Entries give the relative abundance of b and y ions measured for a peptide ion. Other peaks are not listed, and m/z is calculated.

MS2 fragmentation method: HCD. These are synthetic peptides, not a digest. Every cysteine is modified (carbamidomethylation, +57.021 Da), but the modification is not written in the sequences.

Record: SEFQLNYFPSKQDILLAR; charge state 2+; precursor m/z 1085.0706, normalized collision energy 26
<peaks>
175.119;11.0 "y1+"
217.082;3.0 "b2+"
246.156;8.0 "y2+"
359.240;4.0 "y3+"
472.324;5.0 "y4+"
492.209;14.0 "b4+"
585.408;21.0 "y5+"
605.293;17.0 "b5+"
700.435;8.0 "y6+"
719.336;9.0 "b6+"
782.928;12.0 "y13++"
828.494;5.0 "y7+"
839.470;23.0 "y14++"
882.399;24.0 "b7+"
903.499;9.0 "y15++"
977.033;28.0 "y16++"
1029.468;19.0 "b8+"
1140.674;100.0 "y10+"
1287.742;40.0 "y11+"
1450.805;12.0 "y12+"
1564.848;10.0 "y13+"
1584.733;4.0 "b13+"
</peaks>

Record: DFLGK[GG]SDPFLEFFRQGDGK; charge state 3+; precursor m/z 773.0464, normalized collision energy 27
<peaks>
147.113;2.0 "y1+"
204.134;18.0 "y2+"
263.103;53.0 "b2+"
319.161;1.0 "y3+"
376.187;14.0 "b3+"
433.208;4.0 "b4+"
477.743;4.0 "y8++"
504.241;2.0 "y5+"
542.265;3.0 "y9++"
598.807;3.0 "y10++"
660.342;4.0 "y6+"
675.346;11.0 "b5+"
720.867;50.0 "y12++"
762.378;3.0 "b6+"
778.381;13.0 "y13++"
807.411;4.0 "y7+"
821.897;70.0 "y14++"
877.405;6.0 "b7+"
907.449;1.0 "b14++"
942.966;22.0 "y15++"
954.479;8.0 "y8+"
971.476;100.0 "y16++"
1028.018;23.0 "y17++"
1057.503;6.0 "b17++"
1083.522;6.0 "y9+"
1121.526;2.0 "b9+"
1196.606;3.0 "y10+"
1363.653;1.0 "b11+"
1440.727;8.0 "y12+"
1642.786;1.0 "y14+"
</peaks>

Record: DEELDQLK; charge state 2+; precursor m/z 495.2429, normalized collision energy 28
<peaks>
147.113;10.0 "y1+"
245.077;64.0 "b2+"
260.197;12.0 "y2+"
308.687;2.0 "y5++"
374.119;20.0 "b3+"
388.255;10.0 "y3+"
487.203;2.0 "b4+"
503.282;43.0 "y4+"
616.366;60.0 "y5+"
745.409;100.0 "y6+"
</peaks>

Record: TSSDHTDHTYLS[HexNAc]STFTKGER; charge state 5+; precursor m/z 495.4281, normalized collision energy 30
<peaks>
175.119;29.0 "y1+"
189.087;40.0 "b2+"
245.143;14.0 "y4++"
295.666;22.0 "y5++"
361.183;80.0 "y3+"
369.201;27.0 "y6++"
391.146;4.0 "b4+"
419.725;24.0 "y7++"
441.173;40.0 "b8++"
463.241;28.0 "y8++"
489.278;80.0 "y4+"
491.697;35.0 "b9++"
573.228;13.0 "b10++"
590.326;100.0 "y5+"
629.770;14.0 "b11++"
664.838;21.0 "y10++"
694.996;57.0 "y16+++"
723.991;33.0 "b18+++"
737.394;44.0 "y6+"
744.279;12.0 "b7+"
838.442;31.0 "y7+"
881.338;15.0 "b8+"
925.474;38.0 "y8+"
</peaks>

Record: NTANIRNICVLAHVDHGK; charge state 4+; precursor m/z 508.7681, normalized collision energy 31
<peaks>
147.113;28.4 "y1+"
204.134;35.2 "y2+"
216.098;38.6 "b2+"
287.135;3.4 "b3+"
341.193;72.7 "y3+"
346.677;43.2 "y6++"
382.196;27.3 "y7++"
416.889;2.3 "y11+++"
438.738;23.9 "y8++"
456.220;31.8 "y4+"
488.272;20.5 "y9++"
493.261;48.9 "b13+++"
506.937;19.3 "y13+++"
544.631;23.9 "y14+++"
555.289;50.0 "y5+"
568.287;38.6 "y10++"
582.646;79.5 "y15+++"
606.325;100.0 "y16+++"
610.313;3.4 "b16+++"
624.830;6.8 "y11++"
629.320;19.3 "b17+++"
640.007;31.8 "y17+++"
670.363;2.3 "b6+"
681.851;3.4 "y12++"
692.347;63.6 "y6+"
739.388;21.6 "b13++"
759.902;3.4 "y13++"
763.385;70.5 "y7+"
816.444;3.4 "y14++"
873.465;3.4 "y15++"
876.469;37.5 "y8+"
943.476;5.7 "b17++"
975.537;8.0 "y9+"
</peaks>

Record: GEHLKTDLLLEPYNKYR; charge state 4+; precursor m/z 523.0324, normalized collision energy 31
<peaks>
175.119;15.6 "y1+"
187.071;6.7 "b2+"
290.664;4.4 "y4++"
324.130;17.8 "b3+"
333.682;4.4 "b6++"
338.182;17.8 "y2+"
372.195;2.2 "y5++"
391.196;22.2 "b7++"
420.722;100.0 "y6++"
437.214;11.1 "b4+"
447.738;20.0 "b8++"
466.277;15.6 "y3+"
485.243;11.1 "y7++"
504.280;28.9 "b9++"
541.785;40.0 "y8++"
551.638;4.4 "y13+++"
560.822;15.6 "b10++"
565.309;6.7 "b5+"
580.320;46.7 "y4+"
598.327;33.3 "y9++"
625.343;17.8 "b11++"
635.019;11.1 "y15+++"
654.869;13.3 "y10++"
666.357;4.4 "b6+"
673.869;4.4 "b12++"
712.383;4.4 "y11++"
743.383;11.1 "y5+"
762.906;4.4 "y12++"
781.384;6.7 "b7+"
840.436;37.8 "y6+"
894.468;11.1 "b8+"
969.479;6.7 "y7+"
1007.552;6.7 "b9+"
1082.563;2.2 "y8+"
</peaks>

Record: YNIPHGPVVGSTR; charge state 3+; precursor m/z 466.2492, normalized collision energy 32
<peaks>
175.119;9.5 "y1+"
260.148;2.1 "y5++"
276.167;4.2 "y2+"
278.114;61.0 "b2+"
313.158;1.1 "b5++"
341.669;2.1 "b6++"
358.208;3.2 "y7++"
363.199;10.5 "y3+"
391.198;5.3 "b3+"
420.220;100.0 "y4+"
455.249;90.5 "y9++"
489.264;2.1 "b9++"
503.775;67.4 "y10++"
519.289;54.7 "y5+"
560.317;10.5 "y11++"
617.339;6.3 "y12++"
618.357;10.5 "y6+"
625.309;1.1 "b5+"
682.331;2.1 "b6+"
715.410;33.7 "y7+"
772.431;74.8 "y8+"
878.452;5.3 "b8+"
909.490;13.7 "y9+"
1006.543;16.8 "y10+"
</peaks>

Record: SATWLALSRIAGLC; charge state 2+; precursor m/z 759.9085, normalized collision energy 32
<peaks>
159.076;7.0 "b2+"
179.048;99.0 "y1+"
260.124;10.0 "b3+"
292.133;14.0 "y2+"
349.154;9.0 "y3+"
420.191;5.0 "y4+"
446.203;8.0 "b4+"
533.275;2.0 "y5+"
559.287;6.0 "b5+"
630.325;4.0 "b6+"
689.376;14.0 "y6+"
743.409;2.0 "b7+"
776.408;41.0 "y7+"
889.492;46.0 "y8+"
960.530;100.0 "y9+"
986.542;16.0 "b9+"
1073.614;48.0 "y10+"
1099.626;10.0 "b10+"
1170.663;31.0 "b11+"
1227.684;17.0 "b12+"
1259.693;9.0 "y11+"
1340.769;12.0 "b13+"
1360.741;2.0 "y12+"
</peaks>

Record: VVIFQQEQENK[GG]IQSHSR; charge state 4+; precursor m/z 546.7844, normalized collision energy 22
<peaks>
175.119;1.0 "y1+"
199.144;27.0 "b2+"
312.228;5.0 "b3+"
399.210;1.0 "y3+"
485.265;2.0 "y7++"
486.242;3.0 "y4+"
533.261;3.0 "y12+++"
542.286;7.0 "y8++"
575.947;13.0 "y13+++"
606.808;3.0 "y9++"
614.300;3.0 "y5+"
624.970;44.0 "y14+++"
662.664;100.0 "y15+++"
670.837;7.0 "y10++"
695.687;9.0 "y16+++"
735.358;10.0 "y11++"
799.388;15.0 "y12++"
863.417;15.0 "y13++"
936.951;8.0 "y14++"
</peaks>

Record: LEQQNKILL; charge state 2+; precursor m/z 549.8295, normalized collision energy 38
<peaks>
132.102;71.0 "y1+"
243.134;100.0 "b2+"
245.186;94.0 "y2+"
371.198;62.0 "b6++"
484.282;32.0 "b8++"
486.365;16.0 "y4+"
499.251;59.0 "b4+"
600.408;13.0 "y5+"
613.294;40.0 "b5+"
728.466;6.0 "y6+"
741.389;66.0 "b6+"
854.473;98.0 "b7+"
856.525;4.0 "y7+"
967.557;9.0 "b8+"
985.568;2.0 "y8+"
</peaks>